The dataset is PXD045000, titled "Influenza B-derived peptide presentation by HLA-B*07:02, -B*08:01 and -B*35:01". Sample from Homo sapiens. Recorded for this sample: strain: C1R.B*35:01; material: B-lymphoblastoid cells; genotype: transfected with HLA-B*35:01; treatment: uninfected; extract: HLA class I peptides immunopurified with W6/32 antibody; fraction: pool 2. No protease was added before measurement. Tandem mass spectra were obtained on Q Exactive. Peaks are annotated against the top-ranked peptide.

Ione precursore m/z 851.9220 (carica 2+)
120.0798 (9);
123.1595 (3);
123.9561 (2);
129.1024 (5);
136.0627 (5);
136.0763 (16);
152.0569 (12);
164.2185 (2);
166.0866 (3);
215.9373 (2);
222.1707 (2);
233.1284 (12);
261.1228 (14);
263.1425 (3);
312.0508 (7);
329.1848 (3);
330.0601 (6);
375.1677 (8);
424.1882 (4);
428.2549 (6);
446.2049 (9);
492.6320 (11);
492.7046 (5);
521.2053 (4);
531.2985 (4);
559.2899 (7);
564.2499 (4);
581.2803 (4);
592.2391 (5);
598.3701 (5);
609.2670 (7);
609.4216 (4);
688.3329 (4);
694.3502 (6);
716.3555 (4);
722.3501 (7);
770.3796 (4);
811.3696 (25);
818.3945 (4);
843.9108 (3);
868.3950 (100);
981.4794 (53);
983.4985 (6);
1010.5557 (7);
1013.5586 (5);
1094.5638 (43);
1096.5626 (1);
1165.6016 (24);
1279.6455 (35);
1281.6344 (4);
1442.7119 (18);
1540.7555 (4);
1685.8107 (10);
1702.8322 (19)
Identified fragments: 868.40 = y7, 981.48 = y8, 1094.56 = y9, 1279.65 = y11, 811.37 = y6, 1165.60 = y10, 1702.83 = precursor, 1442.71 = y12, 136.08 = imm Y, 261.12 = b2, 233.13 = a2, 446.20 = internal PYNA, 120.08 = imm F, 375.17 = internal PYN, 559.29 = internal PYNAL, 722.35 = b6, 609.27 = b5, 592.24 = b5-NH3, 770.38 = y13++, 521.21 = b4-NH3, 424.19 = b3, 166.09 = y1
Top hit: YPYNALIGPNRDYF, 0.99
Modified residues: none | Chemical formula: C81H111N19O22 | Calculated monoisotopic mass: 1701.8151 Da | Precursor error: +8.4 ppm | Matched intensity: 74% | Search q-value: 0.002 | Protein match: RNA-binding protein 47 (RBM47, A0AV96)